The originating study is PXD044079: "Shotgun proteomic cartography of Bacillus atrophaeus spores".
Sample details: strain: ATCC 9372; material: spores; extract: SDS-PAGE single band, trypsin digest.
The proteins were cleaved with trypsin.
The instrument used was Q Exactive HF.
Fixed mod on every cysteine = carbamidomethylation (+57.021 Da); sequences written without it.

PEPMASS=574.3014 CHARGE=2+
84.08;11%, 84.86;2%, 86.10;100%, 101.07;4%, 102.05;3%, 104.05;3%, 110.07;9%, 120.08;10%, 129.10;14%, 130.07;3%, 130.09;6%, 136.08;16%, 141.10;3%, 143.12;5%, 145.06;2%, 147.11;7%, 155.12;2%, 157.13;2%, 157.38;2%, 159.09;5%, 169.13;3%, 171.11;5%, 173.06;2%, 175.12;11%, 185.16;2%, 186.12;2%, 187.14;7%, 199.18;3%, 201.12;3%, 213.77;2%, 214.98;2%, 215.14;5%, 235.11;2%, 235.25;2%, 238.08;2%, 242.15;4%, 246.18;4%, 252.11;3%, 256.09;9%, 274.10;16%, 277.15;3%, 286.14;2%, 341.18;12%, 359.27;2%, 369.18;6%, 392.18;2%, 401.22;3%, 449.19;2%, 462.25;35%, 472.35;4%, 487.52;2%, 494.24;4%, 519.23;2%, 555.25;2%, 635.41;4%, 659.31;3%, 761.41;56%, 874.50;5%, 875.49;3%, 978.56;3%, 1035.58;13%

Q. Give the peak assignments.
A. 175.12 -> y1 +R, 462.25 -> y4 +GVM, 761.41 -> y6 +WL, 874.50 -> y7 +I, 173.06 -> b2 +GD, 274.10 -> b3 +T, 256.09 -> b3-H2O, 369.18 -> b4-H2O, 555.25 -> b5-H2O, 145.06 -> a2, 143.12 -> int. LG-CO, 171.11 -> int. LG, 187.14 -> int. TI-CO, 215.14 -> int. TI, 401.22 -> int. LGVM, 86.10 -> Imm-L/I, 104.05 -> Imm-M, 159.09 -> Imm-W

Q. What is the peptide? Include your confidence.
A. GDTIWLGVMR
Reliability: high

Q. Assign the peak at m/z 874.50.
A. m/z 874.50 represents y7, namely the last 7 residues (IWLGVMR), charge 1+.

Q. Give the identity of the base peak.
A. What appears at m/z 86.10 is Imm-L/I, namely the immonium ion of leucine or isoleucine.

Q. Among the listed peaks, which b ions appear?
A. b2 and b3.